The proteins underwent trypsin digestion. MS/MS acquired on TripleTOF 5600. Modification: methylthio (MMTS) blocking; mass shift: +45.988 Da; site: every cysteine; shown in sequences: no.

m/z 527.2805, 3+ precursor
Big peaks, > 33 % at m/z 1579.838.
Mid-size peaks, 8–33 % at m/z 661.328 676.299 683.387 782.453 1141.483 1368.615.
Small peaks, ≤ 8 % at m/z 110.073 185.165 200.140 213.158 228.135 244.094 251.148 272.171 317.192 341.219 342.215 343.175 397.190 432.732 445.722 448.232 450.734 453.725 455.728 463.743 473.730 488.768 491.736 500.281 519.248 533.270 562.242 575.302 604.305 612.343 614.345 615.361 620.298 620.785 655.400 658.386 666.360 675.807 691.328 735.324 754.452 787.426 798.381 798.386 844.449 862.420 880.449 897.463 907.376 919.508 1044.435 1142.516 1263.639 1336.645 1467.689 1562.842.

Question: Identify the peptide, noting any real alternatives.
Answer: RADVGIAVHGATDAAR
Confidence: high, 99%

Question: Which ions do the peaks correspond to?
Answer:
- prec, 1579.838
- y7, 661.328
- b8, 782.453
- b7, 683.387
- y8, 798.386
- y3, 317.192
- immonium H, 110.073
- b9, 919.508
- b6, 612.343
- y6, 604.305
- b7-NH3, 666.360
- y5, 533.270
- b13, 1263.639
- b3, 343.175
- b10²⁺, 488.768
- y9, 897.463
Apparently also in the isolation window: IVQVPHGDDGGETTR (3+, m/z 527.59): b2 213.158, b3 341.219, y6 620.298, y7 735.324, y9 907.376, y10 1044.435, y11 1141.483, y13 1368.615, y14 1467.689